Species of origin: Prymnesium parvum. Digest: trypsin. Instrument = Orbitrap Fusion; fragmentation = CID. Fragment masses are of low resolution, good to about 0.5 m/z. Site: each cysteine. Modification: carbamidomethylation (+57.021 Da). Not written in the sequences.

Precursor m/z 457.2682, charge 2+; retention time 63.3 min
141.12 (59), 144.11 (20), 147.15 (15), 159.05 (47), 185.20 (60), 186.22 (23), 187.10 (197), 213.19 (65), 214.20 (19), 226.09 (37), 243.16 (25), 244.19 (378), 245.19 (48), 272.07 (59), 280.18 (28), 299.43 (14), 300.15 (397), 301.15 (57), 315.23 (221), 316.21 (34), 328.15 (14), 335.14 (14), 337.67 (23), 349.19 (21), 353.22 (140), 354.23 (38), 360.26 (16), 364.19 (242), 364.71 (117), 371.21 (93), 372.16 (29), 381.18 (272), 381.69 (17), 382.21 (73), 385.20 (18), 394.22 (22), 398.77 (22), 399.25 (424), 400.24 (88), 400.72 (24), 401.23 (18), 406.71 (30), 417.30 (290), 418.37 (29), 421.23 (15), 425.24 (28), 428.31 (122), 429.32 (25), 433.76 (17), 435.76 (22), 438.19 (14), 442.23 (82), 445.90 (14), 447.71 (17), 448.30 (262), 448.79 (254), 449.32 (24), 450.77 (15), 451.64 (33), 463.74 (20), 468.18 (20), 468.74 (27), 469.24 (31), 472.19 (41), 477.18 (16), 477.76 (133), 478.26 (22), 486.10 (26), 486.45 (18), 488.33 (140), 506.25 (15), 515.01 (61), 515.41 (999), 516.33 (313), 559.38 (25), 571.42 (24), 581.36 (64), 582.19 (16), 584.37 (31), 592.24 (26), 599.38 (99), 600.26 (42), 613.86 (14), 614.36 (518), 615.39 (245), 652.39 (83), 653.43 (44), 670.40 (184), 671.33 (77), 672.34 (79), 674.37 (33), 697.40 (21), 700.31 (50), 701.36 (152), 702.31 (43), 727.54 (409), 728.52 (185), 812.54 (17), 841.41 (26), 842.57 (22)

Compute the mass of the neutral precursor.
It is 912.522 Da, since (m/z − 1.00728) × 2 gives that value.

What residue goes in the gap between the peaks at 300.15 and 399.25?
Observed 99.10, residue mass 99.07, matched to valine (V).

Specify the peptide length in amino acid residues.
Residues: 9.

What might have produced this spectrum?
1. ADLVSLAPK: secure, 99%

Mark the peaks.
515.41  y5
614.36  y6
399.25  b4
727.54  y7
300.15  b3
244.19  y2
516.33  y5 isotope
381.18  b4-H2O
448.30  p-H2O++
615.39  y6 isotope
364.19  y7++
315.23  y3
187.10  b2
728.52  y7 isotope
670.40  b7
428.31  y4
599.38  b6
371.21  a4
400.24  b4 isotope
652.39  b7-H2O
671.33  b7 isotope
581.36  b6-H2O
159.05  a2
653.43  b7-H2O isotope
600.26  b6 isotope
429.32  y4 isotope
582.19  b6-H2O isotope

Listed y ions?
y2, y3, y4, y5, y6 and y7.